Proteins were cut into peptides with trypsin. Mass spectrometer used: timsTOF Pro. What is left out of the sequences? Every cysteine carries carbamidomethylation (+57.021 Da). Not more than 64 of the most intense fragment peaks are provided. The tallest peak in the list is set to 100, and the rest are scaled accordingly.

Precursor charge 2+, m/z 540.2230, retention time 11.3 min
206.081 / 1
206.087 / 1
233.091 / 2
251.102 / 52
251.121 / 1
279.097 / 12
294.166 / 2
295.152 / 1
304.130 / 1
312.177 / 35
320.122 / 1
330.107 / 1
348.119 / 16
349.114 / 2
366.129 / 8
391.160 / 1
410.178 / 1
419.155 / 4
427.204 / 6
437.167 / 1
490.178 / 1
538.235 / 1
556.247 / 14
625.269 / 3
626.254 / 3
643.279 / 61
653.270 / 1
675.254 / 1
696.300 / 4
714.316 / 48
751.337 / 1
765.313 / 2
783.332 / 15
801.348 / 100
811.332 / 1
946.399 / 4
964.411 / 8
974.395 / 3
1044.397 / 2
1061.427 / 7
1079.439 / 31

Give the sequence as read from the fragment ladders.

Charge 2+ and m/z 540.2230 put the neutral mass of the precursor at 1078.431 Da.

The y series is read from the C-terminus and starts from water plus a proton (19.018):
y2 312.177: +293.159 = a gap consistent with H + R
y3 427.204: +115.027 = D
y4 556.247: +129.043 = E
y5 643.279: +87.032 = S
y6 714.316: +71.037 = A
y7 801.348: +87.032 = S
y8 964.411: +163.063 = Y
Gap between the last y ion and the whole peptide (MH+): 115.03 = D

b ions in order from the N-terminus, measured from a proton (1.007):
b2 279.097: +278.090 = a gap consistent with D + Y, or F + M, or M + M(+15.99)
b3 366.129: +87.032 = S
b4 437.167: +71.038 = A

What the steps support is DYSASED<293.159>; they leave the rest open.

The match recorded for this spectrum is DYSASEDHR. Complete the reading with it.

HR accounts for the 293.159 gap (calc. 293.160).
Whole peptide: calculated 1078.432 Da, measured 1078.431.

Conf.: 0.99
Interpreted peaks: 251.102 (a2), 279.097 (b2), 294.166 (y2-H2O), 295.152 (y2-NH3), 312.177 (y2), 348.119 (b3-H2O), 366.129 (b3), 410.178 (y3-NH3), 419.155 (b4-H2O), 427.204 (y3), 437.167 (b4), 538.235 (y4-H2O), 556.247 (y4), 625.269 (y5-H2O), 626.254 (y5-NH3), 643.279 (y5), 696.300 (y6-H2O), 714.316 (y6), 783.332 (y7-H2O), 801.348 (y7), 946.399 (y8-H2O), 964.411 (y8), 1079.439 (prec)